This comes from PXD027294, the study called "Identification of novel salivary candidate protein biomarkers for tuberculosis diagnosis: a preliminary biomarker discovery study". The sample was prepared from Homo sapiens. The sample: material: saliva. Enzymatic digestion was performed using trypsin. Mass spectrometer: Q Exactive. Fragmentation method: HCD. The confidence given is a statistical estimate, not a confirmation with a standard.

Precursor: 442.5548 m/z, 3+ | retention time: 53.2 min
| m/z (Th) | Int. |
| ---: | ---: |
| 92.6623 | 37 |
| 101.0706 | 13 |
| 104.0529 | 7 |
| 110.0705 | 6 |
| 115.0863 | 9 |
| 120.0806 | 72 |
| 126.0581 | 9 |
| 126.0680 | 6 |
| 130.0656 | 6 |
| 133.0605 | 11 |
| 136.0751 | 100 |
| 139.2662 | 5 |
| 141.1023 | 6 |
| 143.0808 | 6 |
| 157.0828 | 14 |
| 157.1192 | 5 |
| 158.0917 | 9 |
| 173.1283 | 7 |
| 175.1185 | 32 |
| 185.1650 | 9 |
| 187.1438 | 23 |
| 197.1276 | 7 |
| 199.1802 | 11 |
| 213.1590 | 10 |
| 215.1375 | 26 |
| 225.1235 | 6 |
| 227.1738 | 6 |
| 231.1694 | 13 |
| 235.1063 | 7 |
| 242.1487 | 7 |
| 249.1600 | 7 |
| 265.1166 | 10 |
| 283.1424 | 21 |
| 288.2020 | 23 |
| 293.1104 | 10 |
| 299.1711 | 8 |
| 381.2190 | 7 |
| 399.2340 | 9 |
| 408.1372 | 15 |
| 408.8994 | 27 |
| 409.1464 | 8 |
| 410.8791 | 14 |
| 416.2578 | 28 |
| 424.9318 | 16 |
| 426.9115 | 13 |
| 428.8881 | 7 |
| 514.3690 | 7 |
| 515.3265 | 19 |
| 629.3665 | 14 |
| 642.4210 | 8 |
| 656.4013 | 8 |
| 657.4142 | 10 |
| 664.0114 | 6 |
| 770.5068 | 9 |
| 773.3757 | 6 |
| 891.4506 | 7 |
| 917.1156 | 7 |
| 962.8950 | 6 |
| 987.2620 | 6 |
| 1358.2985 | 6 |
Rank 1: AAYEDFNVQLR
Estimated confidence: 99%
Other possibilities: nothing close
PTMs: none
Formula: C59H88N16O19
Precursor mass error: +1.1 ppm
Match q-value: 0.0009
From protein: Mucin-5B (MUC5B, Q9HC84)
Residues: 109-119
Organism: Homo sapiens
Order not shown by the fragments: Y3-E4, D5-F6
Explained peaks: immonium Q (101.0706), a2 (115.0863), immonium F (120.0806), immonium Y (136.0751), b2 (143.0808), y1-NH3 (158.0917), y1 (175.1185), y2 (288.2020), y3-NH3 (399.2340), int YED (408.1372), y3 (416.2578), y4 (515.3265), y5 (629.3665), y7 (891.4506)